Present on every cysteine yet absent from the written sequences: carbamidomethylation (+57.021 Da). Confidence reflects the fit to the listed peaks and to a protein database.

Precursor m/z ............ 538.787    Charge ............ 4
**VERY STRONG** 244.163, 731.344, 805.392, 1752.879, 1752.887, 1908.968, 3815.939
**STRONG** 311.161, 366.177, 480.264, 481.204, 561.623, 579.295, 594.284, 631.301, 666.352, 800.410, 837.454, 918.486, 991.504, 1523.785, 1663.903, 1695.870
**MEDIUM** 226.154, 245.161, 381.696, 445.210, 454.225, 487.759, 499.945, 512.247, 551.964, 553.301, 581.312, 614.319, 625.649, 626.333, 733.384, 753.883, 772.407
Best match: GVGPNKDHIFLHLDHLDPK (good)
Calculated monoisotopic mass: 2151.1225 Da
Backbone bonds with an ion: 7 of 18
Source protein: Succinate dehydrogenase flavoprotein subunit (CCNA_03642, A0A0H3CCQ9)
Protein positions: 304-322
Residues whose order the peaks leave open: G1-K6, D7-H8, F10-L11, L13-D14, H15-D17, P18-K19
Fragment ions:
y2-18: 226.154
y2: 244.163
DHI internal: 366.177
DHLD internal: 481.204
y8^2: 487.759
b6: 553.301
b11-17^2: 581.312
b14^2: 772.407
y13^2: 800.410
b8: 805.392
y7: 837.454
b9: 918.486
b17: 1908.968

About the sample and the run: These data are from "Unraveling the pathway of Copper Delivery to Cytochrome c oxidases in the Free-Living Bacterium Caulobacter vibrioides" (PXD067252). The analysed material came from Caulobacter vibrioides NA1000. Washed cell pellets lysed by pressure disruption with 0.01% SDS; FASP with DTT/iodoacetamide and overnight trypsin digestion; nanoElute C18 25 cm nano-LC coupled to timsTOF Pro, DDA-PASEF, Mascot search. Recorded for this sample: strain: NA1000; material: whole cells. The proteins underwent trypsin digestion. Tandem mass spectra were obtained on timsTOF Pro.